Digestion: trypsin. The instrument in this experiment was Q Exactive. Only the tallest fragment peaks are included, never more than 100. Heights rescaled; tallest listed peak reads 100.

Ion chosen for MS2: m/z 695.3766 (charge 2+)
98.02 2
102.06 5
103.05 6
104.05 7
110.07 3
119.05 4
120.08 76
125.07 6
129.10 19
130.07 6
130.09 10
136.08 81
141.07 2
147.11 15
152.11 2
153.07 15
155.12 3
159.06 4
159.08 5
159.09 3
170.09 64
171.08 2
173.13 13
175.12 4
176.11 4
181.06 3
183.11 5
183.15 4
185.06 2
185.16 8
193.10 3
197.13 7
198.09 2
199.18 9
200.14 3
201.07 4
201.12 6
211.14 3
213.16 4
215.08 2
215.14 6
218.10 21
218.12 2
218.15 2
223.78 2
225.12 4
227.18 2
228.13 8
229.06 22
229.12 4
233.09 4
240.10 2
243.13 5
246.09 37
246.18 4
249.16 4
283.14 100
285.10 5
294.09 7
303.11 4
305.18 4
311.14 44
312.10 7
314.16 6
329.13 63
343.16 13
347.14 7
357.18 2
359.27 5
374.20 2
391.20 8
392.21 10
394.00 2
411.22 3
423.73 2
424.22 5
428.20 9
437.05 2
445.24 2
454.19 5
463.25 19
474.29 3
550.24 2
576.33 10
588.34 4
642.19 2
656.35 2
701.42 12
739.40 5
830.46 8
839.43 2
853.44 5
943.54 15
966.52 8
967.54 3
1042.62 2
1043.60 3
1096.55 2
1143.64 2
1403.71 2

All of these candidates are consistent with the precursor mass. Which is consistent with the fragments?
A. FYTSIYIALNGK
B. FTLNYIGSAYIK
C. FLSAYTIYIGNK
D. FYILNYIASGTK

(D)
Matched b and y ions per candidate: 2 for A, 1 for B, 1 for C and 10 for D.

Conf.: very strong, 99%
Labelled peaks:
120.08 → Imm-F
129.10 → y(1)-H2O
130.09 → y(1)-NH3
136.08 → Imm-Y
141.07 → AS-H2O internal
147.11 → y(1)
159.08 → AS internal
199.18 → IL-CO internal
200.14 → LN-CO internal
227.18 → IL internal
228.13 → LN internal
283.14 → a(2)
305.18 → y(3)
311.14 → b(2)
374.20 → y(4)-H2O
391.20 → LNY internal
392.21 → y(4)
424.22 → b(3)
445.24 → y(5)-H2O
463.25 → y(5)
576.33 → y(6)
739.40 → y(7)
853.44 → y(8)
966.52 → y(9)
Apparently also in the isolation window: NMTVLELNDLVK, 2+, precursor 694.88. Ions: b(2) 246.09, y(2) 246.18, b(3) 347.14, y(3) 359.27, y(4) 474.29, y(5) 588.34, y(6) 701.42, y(7) 830.46, y(8) 943.54, y(9) 1042.62